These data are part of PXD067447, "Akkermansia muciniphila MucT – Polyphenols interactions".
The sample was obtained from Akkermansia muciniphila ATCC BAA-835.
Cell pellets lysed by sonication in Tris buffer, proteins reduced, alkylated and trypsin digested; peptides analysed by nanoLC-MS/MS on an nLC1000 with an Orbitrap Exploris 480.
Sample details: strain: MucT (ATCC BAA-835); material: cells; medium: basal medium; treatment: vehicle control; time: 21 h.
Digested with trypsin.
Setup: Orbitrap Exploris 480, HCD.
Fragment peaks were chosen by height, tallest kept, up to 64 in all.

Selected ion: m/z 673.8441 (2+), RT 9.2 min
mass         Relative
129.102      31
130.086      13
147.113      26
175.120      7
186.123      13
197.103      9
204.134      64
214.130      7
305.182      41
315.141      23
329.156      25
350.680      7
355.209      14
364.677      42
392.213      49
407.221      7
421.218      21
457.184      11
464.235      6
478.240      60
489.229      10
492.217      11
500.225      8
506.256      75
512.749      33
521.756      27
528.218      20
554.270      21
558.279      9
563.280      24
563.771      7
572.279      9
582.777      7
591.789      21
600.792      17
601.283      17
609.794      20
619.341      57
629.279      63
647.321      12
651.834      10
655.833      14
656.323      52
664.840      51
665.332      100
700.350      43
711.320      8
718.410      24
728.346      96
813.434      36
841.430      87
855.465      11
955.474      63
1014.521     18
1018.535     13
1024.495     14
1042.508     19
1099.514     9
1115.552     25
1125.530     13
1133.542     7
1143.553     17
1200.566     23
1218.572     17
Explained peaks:
y1 147.113
y2 204.134
y3 305.182
y4 392.213
y5 506.256
y6 619.341
y7 718.410
y8 855.465
y9 1018.535
b2 214.130
b3 329.156
b4 492.217
b5 629.279
b6 728.346
b6 2+ 364.677
b7 841.430
b7 2+ 421.218
b8 955.474
b8 2+ 478.240
b9 1042.508
b9 2+ 521.756
b10 1143.553
b10 2+ 572.279
b11 1200.566
b11 2+ 600.792
y1-H2O 129.102
y1-NH3 130.086
y2-H2O 186.123
y5-NH3 489.229
y10-H2O 1115.552
y10-H2O 2+ 558.279
b2-NH3 197.103
b6-NH3 711.320
b9-H2O 1024.495
b9-H2O 2+ 512.749
b10-H2O 1125.530
b10-H2O 2+ 563.280
b10-NH3 2+ 563.771
b11-H2O 2+ 591.789
a5 601.283
a6 700.350
a7 813.434
prec-H2O 2+ 664.840
prec-NH3 2+ 665.332
Sequence: GRDYHVINSTGK
Match probability: 99%
Modifications: none; Molecular formula: C57H91N19O19; Monoisotopic mass: 1345.6739 Da; Error: -0.2 ppm; Source protein: Sulfatase (Amuc_0121, B2ULS2); Location: 428-439